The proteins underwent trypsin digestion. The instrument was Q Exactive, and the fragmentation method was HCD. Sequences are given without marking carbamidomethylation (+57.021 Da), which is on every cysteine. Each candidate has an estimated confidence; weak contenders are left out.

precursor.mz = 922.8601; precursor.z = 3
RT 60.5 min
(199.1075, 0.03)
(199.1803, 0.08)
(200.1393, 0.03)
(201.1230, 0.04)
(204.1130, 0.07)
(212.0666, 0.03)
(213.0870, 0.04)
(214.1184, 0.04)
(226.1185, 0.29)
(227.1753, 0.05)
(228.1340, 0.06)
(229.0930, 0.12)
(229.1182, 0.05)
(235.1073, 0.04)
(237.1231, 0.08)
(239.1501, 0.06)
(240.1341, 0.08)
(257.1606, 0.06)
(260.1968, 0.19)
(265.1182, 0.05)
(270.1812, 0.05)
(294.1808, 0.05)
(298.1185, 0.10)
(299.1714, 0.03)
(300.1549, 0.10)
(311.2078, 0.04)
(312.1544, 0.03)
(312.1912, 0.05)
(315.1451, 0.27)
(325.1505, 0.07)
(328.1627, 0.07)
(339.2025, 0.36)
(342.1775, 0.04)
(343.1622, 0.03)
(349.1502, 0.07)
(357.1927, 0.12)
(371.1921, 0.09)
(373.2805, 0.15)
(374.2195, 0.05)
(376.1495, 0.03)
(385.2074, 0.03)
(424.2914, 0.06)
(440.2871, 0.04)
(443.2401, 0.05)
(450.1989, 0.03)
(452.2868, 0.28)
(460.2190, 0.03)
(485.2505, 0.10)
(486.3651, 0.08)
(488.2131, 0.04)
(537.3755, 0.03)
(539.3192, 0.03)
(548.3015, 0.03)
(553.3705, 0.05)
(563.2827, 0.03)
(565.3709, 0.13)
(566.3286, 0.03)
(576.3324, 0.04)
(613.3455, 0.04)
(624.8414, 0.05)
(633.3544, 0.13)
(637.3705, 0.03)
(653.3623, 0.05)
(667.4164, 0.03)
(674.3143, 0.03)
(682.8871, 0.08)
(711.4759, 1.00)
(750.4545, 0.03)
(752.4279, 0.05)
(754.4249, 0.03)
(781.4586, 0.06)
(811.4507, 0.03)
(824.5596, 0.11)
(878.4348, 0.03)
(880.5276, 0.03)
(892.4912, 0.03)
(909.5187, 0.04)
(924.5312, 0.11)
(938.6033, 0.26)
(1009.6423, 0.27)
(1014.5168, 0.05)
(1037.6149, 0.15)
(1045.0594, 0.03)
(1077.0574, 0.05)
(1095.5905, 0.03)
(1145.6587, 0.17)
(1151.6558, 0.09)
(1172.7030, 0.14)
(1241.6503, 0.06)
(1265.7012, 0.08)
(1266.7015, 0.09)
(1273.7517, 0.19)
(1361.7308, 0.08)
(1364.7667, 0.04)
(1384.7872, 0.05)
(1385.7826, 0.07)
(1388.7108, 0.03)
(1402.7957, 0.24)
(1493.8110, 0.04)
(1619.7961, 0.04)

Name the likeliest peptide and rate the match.
GLWQKPTLLNNVETYANIPQIILK (prob. 99%)

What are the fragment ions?
- y6, 711.4759
- internal IPQ, 339.2025
- internal PQ, 226.1185
- internal IPQI, 452.2868
- y9, 1009.6423
- internal WQ, 315.1451
- y8, 938.6033
- y12, 1402.7957
- y2, 260.1968
- y11, 1273.7517
- b9, 1037.6149
- y3, 373.2805
- y10, 1172.7030
- b11(2+), 633.3544
- internal PQIIL, 565.3709
- b3, 357.1927
- internal NN, 229.0930
- y7, 824.5596
- b8, 924.5312
- b4, 485.2505
- b10, 1151.6558
- b11 13C, 1266.7015
- b11, 1265.7012
- y4, 486.3651
- internal LL-CO, 199.1803
- internal TY-CO, 237.1231
- b12(2+), 682.8871
- internal YAN, 349.1502
- internal NVE-H2O, 325.1505
- y12-H2O 13C, 1385.7826
- internal NNV, 328.1627
- internal QK, 257.1606
- internal LN, 228.1340
- internal TY, 265.1182
- internal VE, 229.1182
- internal LL, 227.1753
- internal PTL-H2O, 294.1808
- internal PTLLNN, 653.3623
- internal PTL, 312.1912
- internal WQK, 443.2401
- b11-NH3(2+), 624.8414
- y12-H2O, 1384.7872
- b12, 1364.7667
- b10(2+), 576.3324
- internal LNN, 342.1775
- internal YA, 235.1073
- internal NV, 214.1184
- internal KPTL, 440.2871
- internal VE-CO, 201.1230
- b5, 613.3455
- b13, 1493.8110
- internal TYAN, 450.1989
- internal PTLLN, 539.3192
- internal ANI, 299.1714
- internal NVE, 343.1622
- b7, 811.4507
- internal LN-CO, 200.1393
- internal PT, 199.1075

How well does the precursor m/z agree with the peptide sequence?
By calculation the m/z is 922.8566, which means an error of +3.8 ppm.

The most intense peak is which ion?
At m/z 711.4759 the ion is y6, which denotes the last 6 residues (PQIILK), charge 1+.